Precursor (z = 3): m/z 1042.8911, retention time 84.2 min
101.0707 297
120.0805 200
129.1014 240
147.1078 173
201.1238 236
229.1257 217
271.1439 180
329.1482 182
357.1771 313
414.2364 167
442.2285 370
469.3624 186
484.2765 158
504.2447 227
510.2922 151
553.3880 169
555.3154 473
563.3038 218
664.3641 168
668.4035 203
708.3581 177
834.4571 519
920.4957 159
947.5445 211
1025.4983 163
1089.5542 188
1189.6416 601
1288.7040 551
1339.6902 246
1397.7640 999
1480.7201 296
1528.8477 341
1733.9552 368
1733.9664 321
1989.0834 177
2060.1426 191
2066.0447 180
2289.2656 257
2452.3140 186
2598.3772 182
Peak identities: 1089.5542: y10, 1339.6902: y12, 1733.9552: y16, 1989.0834: y19, 2060.1426: y20, 2289.2656: y22, 2452.3140: y23, 129.1014: y1-H2O, 414.2364: y4-H2O, 101.0707: imm Q, 120.0805: imm F
Candidates:
* ALQSQFYTQAAALPALIHILQNSTNDGIK 90%
Modifications: none
Molecular formula: C140H224N38O43
Calculated monoisotopic mass: 3125.6509 Da
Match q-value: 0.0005
Observed mass: 3125.651 Da

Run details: Digestion: trypsin.